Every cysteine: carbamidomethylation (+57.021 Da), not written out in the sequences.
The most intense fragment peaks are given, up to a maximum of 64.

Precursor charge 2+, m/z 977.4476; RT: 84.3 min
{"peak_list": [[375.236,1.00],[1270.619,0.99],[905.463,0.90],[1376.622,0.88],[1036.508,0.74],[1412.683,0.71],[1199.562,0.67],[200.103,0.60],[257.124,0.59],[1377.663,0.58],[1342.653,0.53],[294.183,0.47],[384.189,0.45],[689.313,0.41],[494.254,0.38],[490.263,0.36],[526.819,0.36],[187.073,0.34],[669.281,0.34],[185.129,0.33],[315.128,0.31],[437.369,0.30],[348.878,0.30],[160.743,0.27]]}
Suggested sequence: NDPSQAAAYMGTISGN[+0.9840]LSR (high)
Modifications: deamidation on N16 | Calculated monoisotopic mass: 1952.8898 Da | Mass error: -4.7 ppm | Backbone bonds with an ion: 7 of 18 | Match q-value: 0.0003 | Organism: Cupriavidus metallidurans
Fragment annotation:
mz,ion
375.236,y3
490.263,y4
905.463,y9
1036.508,y10
1199.562,y11
1270.619,y12
1412.683,y14
200.103,int(QA)
384.189,int(PSQA)

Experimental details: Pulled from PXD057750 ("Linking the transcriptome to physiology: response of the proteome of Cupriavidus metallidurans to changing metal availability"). Biological source: Cupriavidus metallidurans CH34. Experimental condition: medium: Tris-buffered mineral salt medium with sodium gluconate. Proteolysis: trypsin. MS2 spectra: HCD, acquired on Orbitrap Exploris 480.